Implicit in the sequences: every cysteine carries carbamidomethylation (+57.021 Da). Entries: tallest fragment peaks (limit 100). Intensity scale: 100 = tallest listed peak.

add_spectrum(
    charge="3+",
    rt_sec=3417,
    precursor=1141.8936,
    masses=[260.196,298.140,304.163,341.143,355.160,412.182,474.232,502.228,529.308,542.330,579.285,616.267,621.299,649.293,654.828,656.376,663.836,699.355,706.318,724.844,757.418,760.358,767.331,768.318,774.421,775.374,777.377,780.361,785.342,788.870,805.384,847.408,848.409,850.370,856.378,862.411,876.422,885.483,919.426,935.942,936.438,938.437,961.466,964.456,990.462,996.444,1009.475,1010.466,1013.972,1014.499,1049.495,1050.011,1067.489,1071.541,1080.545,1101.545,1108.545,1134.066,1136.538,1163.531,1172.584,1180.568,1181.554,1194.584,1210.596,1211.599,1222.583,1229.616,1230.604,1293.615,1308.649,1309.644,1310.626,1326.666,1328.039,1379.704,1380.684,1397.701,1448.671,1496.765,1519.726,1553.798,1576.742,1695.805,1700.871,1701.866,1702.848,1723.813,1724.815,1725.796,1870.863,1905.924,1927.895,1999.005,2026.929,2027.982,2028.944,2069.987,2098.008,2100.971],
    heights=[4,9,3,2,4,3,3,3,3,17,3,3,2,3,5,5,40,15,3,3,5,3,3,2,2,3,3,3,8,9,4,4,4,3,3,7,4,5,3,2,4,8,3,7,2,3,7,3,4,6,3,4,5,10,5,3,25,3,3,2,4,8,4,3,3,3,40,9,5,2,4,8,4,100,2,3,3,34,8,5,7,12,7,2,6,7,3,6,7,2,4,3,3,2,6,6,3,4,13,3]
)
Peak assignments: y2 +IK (260.196) | y5 +PNA (542.330) | y6 +N (656.376) | y7 +T (757.418) | y8 +Q (885.483) | y10 +GE (1071.541) | y11 +T (1172.584) | y12 +G (1229.616) | y13 +P (1326.666) | y13 2+ (663.836) | y14 +A (1397.701) | y14 2+ (699.355) | y15 +V (1496.765) | y16 +G (1553.798) | y17 +F (1700.871) | y22 2+ (1101.545) | b7 (775.374) | b8 +Y (938.437) | b9 +A (1009.475) | b10 +V (1108.545) | b11 +N (1222.583) | b13 +PE (1448.671) | b13 2+ (724.844) | b14 +A (1519.726) | b14 2+ (760.358) | b15 +G (1576.742) | b15 2+ (788.870) | b16 +F (1723.813) | b16 2+ (862.411) | b17 +F (1870.863) | b17 2+ (935.942) | b18 +G (1927.895) | b18 2+ (964.456) | b19 +V (2026.929) | b19 2+ (1013.972) | b20 +A (2098.008) | b20 2+ (1049.495) | y12-H2O (1211.599) | y13-H2O (1308.649) | y13-NH3 (1309.644) | y13-H2O 2+ (654.828) | y14-H2O (1379.704) | y14-NH3 (1380.684) | b15-NH3 2+ (780.361) | a10 (1080.545) | a11 (1194.584) | a16 (1695.805) | PEA internal (298.140) | FGV internal (304.163) | NPE internal (341.143) | PEAG internal (355.160) | NPEA internal (412.182) | PEAGF internal (502.228) | PEAGFF internal (649.293) | b17 2+ M+1 (936.438) | y17 M+1 (1701.866) | b16 M+1 (1724.815)
Best candidate: FGEDGRLYAVNPEAGFFGVAPGTGEQTNPNAIK
How sure: high
Modified residues: none
Molecular formula: C153H227N41O49
Theoretical neutral mass: 3422.6531 Da
Error: +1.7 ppm
Bond coverage: 21 of 32
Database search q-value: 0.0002
Residues whose order the peaks leave open: F1-L7, P12-E13, G24-E25, P29-A31, I32-K33

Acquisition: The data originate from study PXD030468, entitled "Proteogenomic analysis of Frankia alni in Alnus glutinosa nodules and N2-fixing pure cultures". The analysed material came from Frankia alni. Proteogenomic comparison of the nitrogen-fixing actinobacterium Frankia alni in symbiosis (Alnus glutinosa root nodules, 21 days after inoculation) with nitrogen-replete pure cultures grown on propionate and ammonium. Proteins were quantified by spectral counting to find those more or less abundant in nodules. The peptides come from proteins digested with trypsin. Instrument for these spectra: Q Exactive HF.